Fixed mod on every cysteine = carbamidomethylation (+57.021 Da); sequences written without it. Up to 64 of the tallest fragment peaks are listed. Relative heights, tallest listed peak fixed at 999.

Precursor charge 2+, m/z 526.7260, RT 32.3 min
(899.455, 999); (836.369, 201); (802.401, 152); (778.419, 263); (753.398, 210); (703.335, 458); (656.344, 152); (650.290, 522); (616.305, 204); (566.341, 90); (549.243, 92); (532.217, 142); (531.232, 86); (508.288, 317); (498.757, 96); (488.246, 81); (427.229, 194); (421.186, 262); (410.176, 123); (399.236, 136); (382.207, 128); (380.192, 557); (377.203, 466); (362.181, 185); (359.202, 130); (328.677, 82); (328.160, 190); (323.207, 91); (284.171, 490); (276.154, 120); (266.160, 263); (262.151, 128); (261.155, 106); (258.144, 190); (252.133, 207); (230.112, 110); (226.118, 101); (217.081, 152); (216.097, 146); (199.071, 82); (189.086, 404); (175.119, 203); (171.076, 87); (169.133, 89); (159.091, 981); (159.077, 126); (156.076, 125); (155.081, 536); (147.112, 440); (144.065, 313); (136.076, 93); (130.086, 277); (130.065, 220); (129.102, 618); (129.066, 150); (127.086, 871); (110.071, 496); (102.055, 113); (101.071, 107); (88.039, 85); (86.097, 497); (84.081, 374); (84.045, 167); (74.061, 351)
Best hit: DTWTQCNK 99%
Theoretical neutral mass: 1051.4393 Da; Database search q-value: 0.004; Source protein: Disintegrin and metalloproteinase domain-containing protein 22 (Adam22, Q9R1V6); Taxon: Mus musculus; Precursor neutral mass: 1051.437 Da; Residues the ladder does not order: D1-T2
Peak assignments:
74.061,imm. T
84.045,imm. Q-NH3
84.081,imm. K-NH3
88.039,a1
101.071,imm. Q
129.102,y1-H2O
130.086,y1-NH3
147.112,y1
159.091,imm. W
189.086,a2
199.071,b2-H2O
217.081,b2
261.155,y2
410.176,y6-NH3++
421.186,y3
531.232,y4-H2O
532.217,y4-NH3
549.243,y4
650.290,y5
836.369,y6

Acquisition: This sample is of Mus musculus origin. Sample conditions: genotype: wild type. Peptides were produced with trypsin as the protease. Tandem mass spectra were obtained on Q Exactive Plus by means of HCD fragmentation.